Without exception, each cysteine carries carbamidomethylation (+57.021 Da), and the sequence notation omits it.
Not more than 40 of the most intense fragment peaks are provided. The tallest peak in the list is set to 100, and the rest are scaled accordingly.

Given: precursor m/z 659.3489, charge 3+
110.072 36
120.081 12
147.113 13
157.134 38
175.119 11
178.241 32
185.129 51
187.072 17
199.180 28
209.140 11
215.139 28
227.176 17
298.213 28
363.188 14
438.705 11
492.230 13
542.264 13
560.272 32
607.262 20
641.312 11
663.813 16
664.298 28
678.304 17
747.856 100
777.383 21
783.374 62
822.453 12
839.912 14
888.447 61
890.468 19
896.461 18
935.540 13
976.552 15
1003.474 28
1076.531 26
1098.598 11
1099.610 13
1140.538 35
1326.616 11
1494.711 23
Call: IALIAPAWHDPLWESEK
Probability correct: 99%
Modified residues: none; Calculated mass: 1975.0203 Da; Explained intensity: 66%; Measured neutral mass: 1975.025 Da; Residues whose order the peaks leave open: I1-A2, P6-A7, P11-L12, S15-E16
Fragment ions: 147.113 -> y1, 363.188 -> y3, 492.230 -> y4, 678.304 -> y5, 888.447 -> y7, 1003.474 -> y8, 1140.538 -> y9, 1326.616 -> y10, 663.813 -> y10++, 1494.711 -> y12, 747.856 -> y12++, 783.374 -> y13++, 839.912 -> y14++, 896.461 -> y15++, 185.129 -> b2, 298.213 -> b3, 157.134 -> a2, 199.180 -> LI-CO internal, 227.176 -> LI internal, 607.262 -> PAWHD internal, 110.072 -> imm H
Probable second peptide in the scan: EIGELIADAMEK, 2+, precursor 659.83. Ions: 664.298 -> y6, 777.383 -> y7, 890.468 -> y8, 1076.531 -> y10

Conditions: Origin (species): Moorella thermoacetica ATCC 39073. Recorded for this sample: strain: ATCC 39073. Protease for the digest: trypsin. The peptide ions were fragmented by HCD; the mass spectrometer was Orbitrap Fusion Lumos.